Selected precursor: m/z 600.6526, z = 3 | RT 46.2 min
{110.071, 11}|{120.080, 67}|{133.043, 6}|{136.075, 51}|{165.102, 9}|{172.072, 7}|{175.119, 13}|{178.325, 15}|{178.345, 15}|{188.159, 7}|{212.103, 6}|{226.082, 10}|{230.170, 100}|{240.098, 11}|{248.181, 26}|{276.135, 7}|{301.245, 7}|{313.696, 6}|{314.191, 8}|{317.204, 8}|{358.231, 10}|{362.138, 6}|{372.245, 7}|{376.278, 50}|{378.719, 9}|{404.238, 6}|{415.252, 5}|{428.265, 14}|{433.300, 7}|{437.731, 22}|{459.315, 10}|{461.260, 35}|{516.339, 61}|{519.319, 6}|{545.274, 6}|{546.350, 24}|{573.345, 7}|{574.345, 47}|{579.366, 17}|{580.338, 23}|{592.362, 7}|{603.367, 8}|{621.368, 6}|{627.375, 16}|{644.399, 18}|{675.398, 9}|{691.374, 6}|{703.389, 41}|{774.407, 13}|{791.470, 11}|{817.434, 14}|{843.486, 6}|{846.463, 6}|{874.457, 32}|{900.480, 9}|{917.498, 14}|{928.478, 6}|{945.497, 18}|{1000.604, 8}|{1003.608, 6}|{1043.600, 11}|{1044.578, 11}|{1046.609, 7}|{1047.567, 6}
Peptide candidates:
- [TMT6plex]-SSGIENGAFQGM[Oxidation]K[TMT6plex]	99%
Modified residues: a TMT 6/10/11-plex tag on the N-terminus, oxidation on M12 and a TMT 6/10/11-plex tag on K13
Elemental formula: C71[13C]8H128N18[15N]2O25S
Calculated monoisotopic mass: 1798.9289 Da
Share of listed intensity explained: 59%
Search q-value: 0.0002
Precursor neutral mass: 1798.936 Da
Order not fixed by the main ion series: F9-Q10, G11-M12
Fragment assignments:
- y1, 376.278
- y3, 580.338
- b1, 317.204
- b2, 404.238
- b3, 461.260
- b4, 574.345
- b5, 703.389
- b6, 817.434
- b7, 874.457
- b8, 945.497
- y2-64, 459.315
- y3-64, 516.339
- y4-64, 644.399
- y4-17, 691.374
- y5-64, 791.470
- a4, 546.350
- a5, 675.398
- a7, 846.463
- a8, 917.498
- prec(2+), 900.480
- internal GAF, 276.135
- immonium F, 120.080
- whole tag, 230.170

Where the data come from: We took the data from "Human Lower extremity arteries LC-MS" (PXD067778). Derived from Homo sapiens. Experimental condition: material: lower extremity artery. Digest: trypsin. MS instrument: TripleTOF 5600 | fragmentation: HCD.